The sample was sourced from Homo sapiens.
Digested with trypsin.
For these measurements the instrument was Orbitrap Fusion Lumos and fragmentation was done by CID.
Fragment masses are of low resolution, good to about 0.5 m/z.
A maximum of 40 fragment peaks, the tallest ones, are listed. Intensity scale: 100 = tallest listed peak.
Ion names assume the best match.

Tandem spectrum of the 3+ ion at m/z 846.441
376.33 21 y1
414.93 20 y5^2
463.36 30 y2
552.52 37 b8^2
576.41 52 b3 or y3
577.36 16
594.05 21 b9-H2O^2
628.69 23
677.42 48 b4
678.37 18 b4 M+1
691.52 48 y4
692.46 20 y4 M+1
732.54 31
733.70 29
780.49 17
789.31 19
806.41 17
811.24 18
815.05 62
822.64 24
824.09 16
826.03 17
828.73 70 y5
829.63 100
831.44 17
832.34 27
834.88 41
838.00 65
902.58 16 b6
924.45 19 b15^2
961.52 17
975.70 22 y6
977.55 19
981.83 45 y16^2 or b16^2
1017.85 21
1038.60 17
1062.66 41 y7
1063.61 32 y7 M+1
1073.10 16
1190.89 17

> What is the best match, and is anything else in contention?
[TMT6plex]-SVC[Carbamidomethyl]TPQNSTSALSFHDLSK[TMT6plex] (0.99)

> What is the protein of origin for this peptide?
Bridge-like lipid transfer protein family member 1 (BLTP1, Q2LD37), residues 2528 to 2546.

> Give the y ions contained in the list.
y1, y2, y4, y5, y6 and y7.

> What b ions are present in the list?
b4, b6, b8 and b15.